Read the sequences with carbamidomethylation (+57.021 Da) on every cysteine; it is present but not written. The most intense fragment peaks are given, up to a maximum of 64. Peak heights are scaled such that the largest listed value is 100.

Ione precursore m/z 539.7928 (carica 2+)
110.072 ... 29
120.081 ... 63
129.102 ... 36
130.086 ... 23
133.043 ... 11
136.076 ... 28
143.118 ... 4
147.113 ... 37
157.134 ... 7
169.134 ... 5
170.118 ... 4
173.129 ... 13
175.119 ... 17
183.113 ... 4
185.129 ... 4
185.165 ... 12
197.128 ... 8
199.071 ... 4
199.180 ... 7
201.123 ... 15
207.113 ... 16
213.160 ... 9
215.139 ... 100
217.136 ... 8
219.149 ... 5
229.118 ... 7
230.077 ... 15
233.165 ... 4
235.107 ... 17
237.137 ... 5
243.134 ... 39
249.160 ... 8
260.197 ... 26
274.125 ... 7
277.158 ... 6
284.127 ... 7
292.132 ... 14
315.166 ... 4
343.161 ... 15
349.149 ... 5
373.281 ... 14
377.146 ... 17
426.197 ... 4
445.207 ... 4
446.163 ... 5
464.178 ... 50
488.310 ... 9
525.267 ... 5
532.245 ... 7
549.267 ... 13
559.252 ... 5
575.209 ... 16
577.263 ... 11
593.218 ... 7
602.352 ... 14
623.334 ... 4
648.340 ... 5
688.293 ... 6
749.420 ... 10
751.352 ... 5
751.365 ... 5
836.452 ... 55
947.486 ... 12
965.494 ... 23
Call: IESFNDILK, 99%
Chemical formula: C49H79N11O16
Precursor error: +0.4 ppm
Cleavages seen: 8 of 8
Stretches of unproven order: none
Annotated peaks:
110.072 ... 29 unknown
120.081 ... 63 imm(F)
129.102 ... 36 y1-H2O
130.086 ... 23 y1-NH3
133.043 ... 11 unknown
136.076 ... 28 unknown
143.118 ... 4 unknown
147.113 ... 37 y1
157.134 ... 7 unknown
169.134 ... 5 unknown
170.118 ... 4 unknown
173.129 ... 13 unknown
175.119 ... 17 unknown
183.113 ... 4 unknown
185.129 ... 4 unknown
185.165 ... 12 unknown
197.128 ... 8 unknown
199.071 ... 4 unknown
199.180 ... 7 unknown
201.123 ... 15 int. DI-CO
207.113 ... 16 int. SF-CO
213.160 ... 9 unknown
215.139 ... 100 a2
217.136 ... 8 unknown
219.149 ... 5 unknown
229.118 ... 7 int. DI
230.077 ... 15 int. ND
233.165 ... 4 unknown
235.107 ... 17 int. SF
237.137 ... 5 unknown
243.134 ... 39 b2
249.160 ... 8 unknown
260.197 ... 26 y2
274.125 ... 7 unknown
277.158 ... 6 unknown
284.127 ... 7 unknown
292.132 ... 14 unknown
315.166 ... 4 unknown
343.161 ... 15 int. NDI
349.149 ... 5 int. SFN
373.281 ... 14 y3
377.146 ... 17 int. FND
426.197 ... 4 unknown
445.207 ... 4 unknown
446.163 ... 5 unknown
464.178 ... 50 int. SFND
488.310 ... 9 y4
525.267 ... 5 unknown
532.245 ... 7 unknown
549.267 ... 13 unknown
559.252 ... 5 unknown
575.209 ... 16 unknown
577.263 ... 11 unknown
593.218 ... 7 unknown
602.352 ... 14 y5
623.334 ... 4 unknown
648.340 ... 5 unknown
688.293 ... 6 b6-H2O
749.420 ... 10 y6
751.352 ... 5 unknown
751.365 ... 5 unknown
836.452 ... 55 y7
947.486 ... 12 y8-H2O
965.494 ... 23 y8

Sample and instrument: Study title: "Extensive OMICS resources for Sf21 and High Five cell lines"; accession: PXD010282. Species listed for the study: Spodoptera frugiperda and Trichoplusia ni. Sample conditions: strain: Sf21; material: cells; extract: tryptic peptides, high pH reversed-phase prefractionated; method: MaxQuant Andromeda peak list, HCD FTMS. Digest: trypsin. Fragments with a clear isotope pattern were recalculated as singly charged ions.